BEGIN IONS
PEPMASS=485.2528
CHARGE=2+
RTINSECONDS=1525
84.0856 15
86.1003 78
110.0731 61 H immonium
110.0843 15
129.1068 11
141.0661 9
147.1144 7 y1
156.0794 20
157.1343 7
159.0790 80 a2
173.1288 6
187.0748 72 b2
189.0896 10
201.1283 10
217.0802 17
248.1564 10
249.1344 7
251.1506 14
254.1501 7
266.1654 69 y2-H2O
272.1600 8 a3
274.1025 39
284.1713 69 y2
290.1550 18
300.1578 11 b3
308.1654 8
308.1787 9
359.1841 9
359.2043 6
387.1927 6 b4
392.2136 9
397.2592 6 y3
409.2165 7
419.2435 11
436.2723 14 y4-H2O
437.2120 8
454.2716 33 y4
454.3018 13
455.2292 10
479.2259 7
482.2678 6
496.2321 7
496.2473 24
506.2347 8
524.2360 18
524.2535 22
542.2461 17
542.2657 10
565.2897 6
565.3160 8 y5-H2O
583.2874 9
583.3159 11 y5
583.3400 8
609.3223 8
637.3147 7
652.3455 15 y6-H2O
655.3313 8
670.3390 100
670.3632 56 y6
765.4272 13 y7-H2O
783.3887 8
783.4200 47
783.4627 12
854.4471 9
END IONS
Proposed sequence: DALSEGLHK
Confidence: 0.99
Backbone bonds with an ion: 7 of 8 | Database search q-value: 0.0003 | Residues whose order the peaks leave open: D1-A2

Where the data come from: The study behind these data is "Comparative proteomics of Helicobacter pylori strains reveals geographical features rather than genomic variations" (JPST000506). Experimental condition: organism: Helicobacter pylori. Protease for the digest: trypsin.